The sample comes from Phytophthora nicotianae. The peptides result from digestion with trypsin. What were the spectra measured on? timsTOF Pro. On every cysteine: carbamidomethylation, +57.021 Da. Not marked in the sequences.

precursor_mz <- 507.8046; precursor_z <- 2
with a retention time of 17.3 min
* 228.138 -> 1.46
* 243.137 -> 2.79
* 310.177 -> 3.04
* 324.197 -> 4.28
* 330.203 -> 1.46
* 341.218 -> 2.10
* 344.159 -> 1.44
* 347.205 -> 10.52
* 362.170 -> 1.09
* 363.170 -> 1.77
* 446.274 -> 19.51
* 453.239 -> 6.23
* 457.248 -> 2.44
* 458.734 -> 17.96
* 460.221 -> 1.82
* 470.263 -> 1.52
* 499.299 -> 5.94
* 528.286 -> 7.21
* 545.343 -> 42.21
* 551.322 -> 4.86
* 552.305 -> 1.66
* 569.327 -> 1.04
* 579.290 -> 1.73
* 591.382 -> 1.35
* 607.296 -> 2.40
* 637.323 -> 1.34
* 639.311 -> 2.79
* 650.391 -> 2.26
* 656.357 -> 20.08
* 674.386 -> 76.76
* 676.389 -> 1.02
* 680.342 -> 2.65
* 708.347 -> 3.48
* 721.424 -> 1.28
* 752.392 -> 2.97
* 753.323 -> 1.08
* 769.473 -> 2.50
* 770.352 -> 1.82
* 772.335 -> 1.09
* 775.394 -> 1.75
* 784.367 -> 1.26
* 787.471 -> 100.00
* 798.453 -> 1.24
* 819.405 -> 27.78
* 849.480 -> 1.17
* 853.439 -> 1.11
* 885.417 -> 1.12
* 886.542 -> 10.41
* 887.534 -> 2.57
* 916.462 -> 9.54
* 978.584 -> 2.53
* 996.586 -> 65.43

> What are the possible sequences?
QVIEVVATR (0.99)

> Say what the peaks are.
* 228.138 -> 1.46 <b2>
* 243.137 -> 2.79 <internal IE>
* 310.177 -> 3.04 <?>
* 324.197 -> 4.28 <b3-NH3>
* 330.203 -> 1.46 <?>
* 341.218 -> 2.10 <b3>
* 344.159 -> 1.44 <?>
* 347.205 -> 10.52 <y3>
* 362.170 -> 1.09 <?>
* 363.170 -> 1.77 <?>
* 446.274 -> 19.51 <y4>
* 453.239 -> 6.23 <b4-NH3>
* 457.248 -> 2.44 <?>
* 458.734 -> 17.96 <?>
* 460.221 -> 1.82 <?>
* 470.263 -> 1.52 <b4>
* 499.299 -> 5.94 <?>
* 528.286 -> 7.21 <?>
* 545.343 -> 42.21 <y5>
* 551.322 -> 4.86 <b5-H2O>
* 552.305 -> 1.66 <b5-NH3>
* 569.327 -> 1.04 <b5>
* 579.290 -> 1.73 <?>
* 591.382 -> 1.35 <?>
* 607.296 -> 2.40 <?>
* 637.323 -> 1.34 <?>
* 639.311 -> 2.79 <?>
* 650.391 -> 2.26 <b6-H2O>
* 656.357 -> 20.08 <?>
* 674.386 -> 76.76 <y6>
* 676.389 -> 1.02 <?>
* 680.342 -> 2.65 <?>
* 708.347 -> 3.48 <?>
* 721.424 -> 1.28 <b7-H2O>
* 752.392 -> 2.97 <?>
* 753.323 -> 1.08 <?>
* 769.473 -> 2.50 <?>
* 770.352 -> 1.82 <?>
* 772.335 -> 1.09 <?>
* 775.394 -> 1.75 <?>
* 784.367 -> 1.26 <?>
* 787.471 -> 100.00 <y7>
* 798.453 -> 1.24 <?>
* 819.405 -> 27.78 <?>
* 849.480 -> 1.17 <?>
* 853.439 -> 1.11 <?>
* 885.417 -> 1.12 <?>
* 886.542 -> 10.41 <y8>
* 887.534 -> 2.57 <?>
* 916.462 -> 9.54 <?>
* 978.584 -> 2.53 <?>
* 996.586 -> 65.43 <?>